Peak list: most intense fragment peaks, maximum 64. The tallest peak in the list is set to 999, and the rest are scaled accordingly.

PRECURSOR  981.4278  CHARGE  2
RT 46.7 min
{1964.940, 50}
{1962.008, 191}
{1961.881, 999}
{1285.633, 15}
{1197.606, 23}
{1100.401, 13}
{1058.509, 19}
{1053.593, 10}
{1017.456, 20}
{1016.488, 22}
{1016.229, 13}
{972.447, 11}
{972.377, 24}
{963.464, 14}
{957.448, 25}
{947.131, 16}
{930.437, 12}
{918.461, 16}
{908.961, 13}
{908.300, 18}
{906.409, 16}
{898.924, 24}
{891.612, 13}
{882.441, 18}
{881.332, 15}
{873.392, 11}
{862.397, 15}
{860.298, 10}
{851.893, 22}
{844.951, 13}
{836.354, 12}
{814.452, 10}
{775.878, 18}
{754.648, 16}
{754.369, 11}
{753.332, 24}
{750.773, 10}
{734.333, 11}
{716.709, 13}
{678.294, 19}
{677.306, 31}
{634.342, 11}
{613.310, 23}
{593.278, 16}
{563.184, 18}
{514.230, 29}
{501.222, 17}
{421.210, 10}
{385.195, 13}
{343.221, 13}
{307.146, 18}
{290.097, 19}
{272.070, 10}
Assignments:
m/z 677.306: b5
m/z 514.230: b4
m/z 753.332: y6
m/z 385.195: b3
Proposed peptides:
* C[Pyro-carbamidomethyl]LKEYGGDVGFSYC[Carbamidomethyl]APR [35%]
Precursor neutral mass: 1960.841 Da

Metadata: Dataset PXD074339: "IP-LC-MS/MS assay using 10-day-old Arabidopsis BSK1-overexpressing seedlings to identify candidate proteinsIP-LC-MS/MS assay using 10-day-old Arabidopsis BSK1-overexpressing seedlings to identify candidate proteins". Species: Arabidopsis thaliana. Peptides were produced with trypsin as the protease. Setup: timsTOF Pro, CID.